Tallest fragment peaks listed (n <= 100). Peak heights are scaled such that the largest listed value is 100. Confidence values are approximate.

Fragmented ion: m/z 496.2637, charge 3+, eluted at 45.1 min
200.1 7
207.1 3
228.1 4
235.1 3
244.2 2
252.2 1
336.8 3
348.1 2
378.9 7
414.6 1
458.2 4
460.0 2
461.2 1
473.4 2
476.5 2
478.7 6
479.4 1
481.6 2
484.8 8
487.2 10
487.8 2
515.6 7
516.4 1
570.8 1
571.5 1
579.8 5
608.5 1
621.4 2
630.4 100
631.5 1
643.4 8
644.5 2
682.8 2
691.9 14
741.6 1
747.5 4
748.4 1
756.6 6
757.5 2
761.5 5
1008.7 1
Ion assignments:
  336.8 y6 2+
  515.6 y9 2+ +DQD
  579.8 y10 2+ +Q
  630.4 y11 2+ +T
  228.1 b2 +NI
  235.1 y2-NH3
  621.4 y11-H2O 2+
  200.1 a2
Top hit: NITQDQDIHAVPK[Label:13C(6)15N(2)]
Est. probability: 99%
Mods: a heavy SILAC label on K13
Monoisotopic mass: 1485.7667 Da
Mass error: +1.7 ppm
Intensity explained: 55%
Bond coverage: 4 of 12
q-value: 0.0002
Protein: UPF0457 protein SAV2173 (SAV2173, Q931G8)
Location: 30-42
Observed mass: 1485.769 Da
Order not shown by the fragments: N1-I2, D5-D7, I8-K13

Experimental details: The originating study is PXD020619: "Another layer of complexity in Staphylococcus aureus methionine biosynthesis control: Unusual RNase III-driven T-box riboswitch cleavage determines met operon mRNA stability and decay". Organism of origin: Staphylococcus aureus subsp. aureus str. Newman. Digestion was done with trypsin. Fragmentation mode: CID. Fragments were measured at unit resolution, so match them within 0.5 m/z.